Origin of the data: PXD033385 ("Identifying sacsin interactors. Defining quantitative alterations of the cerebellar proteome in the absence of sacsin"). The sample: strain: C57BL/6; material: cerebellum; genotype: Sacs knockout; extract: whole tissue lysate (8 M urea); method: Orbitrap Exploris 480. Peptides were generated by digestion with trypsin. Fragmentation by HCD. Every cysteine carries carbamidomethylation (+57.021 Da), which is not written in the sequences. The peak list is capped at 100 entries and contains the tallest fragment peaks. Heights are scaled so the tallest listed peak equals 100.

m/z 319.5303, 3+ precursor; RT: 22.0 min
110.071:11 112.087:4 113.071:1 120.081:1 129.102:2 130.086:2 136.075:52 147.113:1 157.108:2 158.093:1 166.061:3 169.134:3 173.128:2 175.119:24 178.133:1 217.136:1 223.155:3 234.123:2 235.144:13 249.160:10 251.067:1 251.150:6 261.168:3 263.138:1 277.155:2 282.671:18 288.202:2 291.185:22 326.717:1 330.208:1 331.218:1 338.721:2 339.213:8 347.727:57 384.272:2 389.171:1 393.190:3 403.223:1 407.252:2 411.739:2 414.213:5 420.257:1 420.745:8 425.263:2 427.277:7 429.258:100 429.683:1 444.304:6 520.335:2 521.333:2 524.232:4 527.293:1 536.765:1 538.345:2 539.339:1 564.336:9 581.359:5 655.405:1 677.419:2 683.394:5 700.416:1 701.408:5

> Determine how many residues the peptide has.
Residue count: 7.

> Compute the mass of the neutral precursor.
955.569 Da; that is (m/z − 1.00728) times 3.

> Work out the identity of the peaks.
175.119 y1 +R; 331.218 y2 +R; 444.304 y3 +L; 581.359 y4 +H; 291.185 y4^2+; 347.727 y5^2+ +L; 429.258 y6^2+ +Y; 263.138 b2 +VY; 157.108 y1-H2O; 158.093 y1-NH3; 427.277 y3-NH3; 564.336 y4-NH3; 282.671 y4-NH3^2+; 677.419 y5-NH3; 339.213 y5-NH3^2+; 420.745 y6-NH3^2+; 235.144 a2; 223.155 int. LH-CO; 249.160 int. YL-CO; 251.150 int. LH; 277.155 int. YL; 407.252 int. HLR; 414.213 int. YLH; 520.335 int. LHLR; 527.293 int. YLHL; 110.071 imm. H; 112.087 imm. R-NH3; 136.075 imm. Y

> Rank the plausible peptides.
#1 VYLHLRR (0.99)